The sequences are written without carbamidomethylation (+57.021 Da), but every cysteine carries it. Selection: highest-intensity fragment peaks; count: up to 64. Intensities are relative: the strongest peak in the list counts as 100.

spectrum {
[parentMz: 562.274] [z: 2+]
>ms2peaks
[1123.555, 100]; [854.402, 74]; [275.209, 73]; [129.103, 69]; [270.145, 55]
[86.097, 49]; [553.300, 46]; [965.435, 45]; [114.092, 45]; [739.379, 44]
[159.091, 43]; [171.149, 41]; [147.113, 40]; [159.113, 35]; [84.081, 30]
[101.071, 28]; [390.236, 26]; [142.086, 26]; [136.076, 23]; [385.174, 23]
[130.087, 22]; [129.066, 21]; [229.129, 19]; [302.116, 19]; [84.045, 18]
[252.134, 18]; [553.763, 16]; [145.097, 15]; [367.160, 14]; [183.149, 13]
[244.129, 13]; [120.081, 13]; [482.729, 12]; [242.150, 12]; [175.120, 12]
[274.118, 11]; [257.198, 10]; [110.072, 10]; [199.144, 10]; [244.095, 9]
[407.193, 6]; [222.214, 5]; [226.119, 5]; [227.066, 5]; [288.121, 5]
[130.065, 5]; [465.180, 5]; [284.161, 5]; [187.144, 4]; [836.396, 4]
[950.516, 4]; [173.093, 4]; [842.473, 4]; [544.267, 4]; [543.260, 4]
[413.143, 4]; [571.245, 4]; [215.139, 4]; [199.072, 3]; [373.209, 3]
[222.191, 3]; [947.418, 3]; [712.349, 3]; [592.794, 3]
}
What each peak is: 147.11 = y1; 275.21 = y2; 390.24 = y3; 553.30 = y4; 739.38 = y5; 854.40 = y6; 142.09 = b1; 270.15 = b2; 385.17 = b3; 571.25 = b4; 129.10 = y1-H2O; 130.09 = y1-NH3; 257.20 = y2-H2O; 373.21 = y3-NH3; 836.40 = y6-H2O; 965.44 = y7-NH3; 482.73 = y7-H2O²⁺; 252.13 = b2-H2O; 367.16 = b3-H2O; 114.09 = a1; 242.15 = a2; 543.26 = a4; 553.76 = prec-NH3²⁺; 244.10 = int(QD); 244.13 = int(DK); 274.12 = int(DW-CO); 302.12 = int(DW); 407.19 = int(YDK); 465.18 = int(DWY); 84.05 = Imm-Q-NH3; 84.08 = Imm-K-NH3; 86.10 = Imm-L/I; 101.07 = Imm-Q; 136.08 = Imm-Y; 159.09 = Imm-W
Sequence: [Formyl]-IQDWYDKK
Match confidence: highly likely, 90%
Chemical formula: C52H74N12O16
Share of listed intensity explained: 72%
Source protein: Keratin, type I cytoskeletal 9 (KRT9, P35527)
Location: 185-192

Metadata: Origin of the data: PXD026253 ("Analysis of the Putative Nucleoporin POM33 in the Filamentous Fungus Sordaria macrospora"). The sample comes from Sordaria macrospora. Recorded for this sample: material: mycelium; medium: biomalt maize medium (BMM), liquid; time: 3 days growth; extract: anti-TagRFP-T pulldown, in-gel tryptic digest. enzyme=trypsin. Spectra were acquired on Q Exactive HF. Charge deconvolution was applied to those fragments whose charge was readable.